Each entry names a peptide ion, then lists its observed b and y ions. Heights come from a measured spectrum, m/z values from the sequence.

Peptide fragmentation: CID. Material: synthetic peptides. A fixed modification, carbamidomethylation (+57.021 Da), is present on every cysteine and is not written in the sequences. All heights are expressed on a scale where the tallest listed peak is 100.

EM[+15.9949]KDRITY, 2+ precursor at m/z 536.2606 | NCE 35
283.129	33	y2
405.180	33	b3
445.724	67	b7²⁺
471.739	100	y7²⁺
552.314	67	y4
667.341	33	y5
795.436	33	y6

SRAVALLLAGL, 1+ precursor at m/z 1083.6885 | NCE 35
315.178	4	b3
373.245	2	y4
414.246	11	b4
485.283	20	b5
486.329	4	y5
598.367	31	b6
599.413	5	y6
670.450	2	y7
711.451	60	b7
824.535	66	b8
895.572	84	b9
952.594	100	b10
996.656	15	y10

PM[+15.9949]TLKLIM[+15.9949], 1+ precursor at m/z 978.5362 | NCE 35
279.137	2	y2
346.143	2	b3
392.221	5	y3
459.227	2	b4
587.322	35	b5
700.406	89	b6
813.490	100	b7

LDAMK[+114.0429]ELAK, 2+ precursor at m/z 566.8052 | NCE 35
218.150	11	y2
229.118	23	b2
300.155	24	b3
331.234	10	y3
337.171	8	b5²⁺
351.711	1	y5²⁺
417.231	8	y6²⁺
431.196	4	b4
452.750	100	y7²⁺
458.234	1	b7²⁺
460.277	25	y4
493.752	2	b8²⁺
510.263	75	y8²⁺
673.334	16	b5
702.414	64	y5
802.376	9	b6
833.455	27	y6
904.492	45	y7
915.460	19	b7
986.498	27	b8
1019.519	9	y8

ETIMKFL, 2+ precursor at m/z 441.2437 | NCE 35
132.102	8	y1
231.098	4	b2
279.170	23	y2
326.199	33	y5²⁺
344.182	3	b3
375.696	2	b6²⁺
376.722	4	y6²⁺
407.265	100	y3
538.306	31	y4
603.317	1	b5
651.390	8	y5
750.385	3	b6